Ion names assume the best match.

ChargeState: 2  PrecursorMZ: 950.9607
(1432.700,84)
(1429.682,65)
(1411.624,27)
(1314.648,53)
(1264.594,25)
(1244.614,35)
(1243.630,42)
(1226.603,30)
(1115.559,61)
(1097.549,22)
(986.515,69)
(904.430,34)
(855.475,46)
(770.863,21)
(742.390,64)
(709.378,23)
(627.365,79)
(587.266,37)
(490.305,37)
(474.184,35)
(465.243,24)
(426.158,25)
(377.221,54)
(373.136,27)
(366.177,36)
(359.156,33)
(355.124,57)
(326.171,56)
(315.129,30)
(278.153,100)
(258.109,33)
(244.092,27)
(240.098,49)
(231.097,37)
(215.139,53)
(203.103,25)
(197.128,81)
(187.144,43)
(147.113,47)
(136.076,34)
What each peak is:
ion	m/z
y1+	147.113
y2+	278.153
y3+	377.221
y4+	490.305
y5+	627.365
y6+	742.390
y7+	855.475
y8+	986.515
y9+	1115.559
y11+	1314.648
y12+	1429.682
b2+	215.139
b5+	587.266
b12+	1411.624
y9-H2O+	1097.549
y13-NH3++	770.863
b2-H2O+	197.128
b3-H2O+	326.171
a2+	187.144
int TE-CO	203.103
int TE	231.097
int EQ-H2O	240.098
int QD	244.092
int EQ	258.109
int QDA	315.129
int EQD-H2O	355.124
int TEQ	359.156
int IDH	366.177
int EQD	373.136
int DHLV	465.243
int TEQD	474.184
First choice: ITEQDAQEMIDHLVMK - 0.99
Modifications: none | Chemical formula: C80H133N21O28S2 | Mass error: -0.1 ppm | Share of listed intensity explained: 81% | Bond coverage: 12 of 15 | Order not fixed by the main ion series: I1-T2, E3-Q4, A6-Q7

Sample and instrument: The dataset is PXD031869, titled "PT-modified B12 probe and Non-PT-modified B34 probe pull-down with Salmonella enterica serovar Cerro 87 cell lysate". The sample is from Salmonella enterica subsp. enterica serovar Cerro. Sample conditions: strain: Cerro 87; material: cell lysate pull-down; medium: LB; treatment: PT-modified DNA probe B12 pull-down. The peptides result from digestion with trypsin. The instrument used was Q Exactive.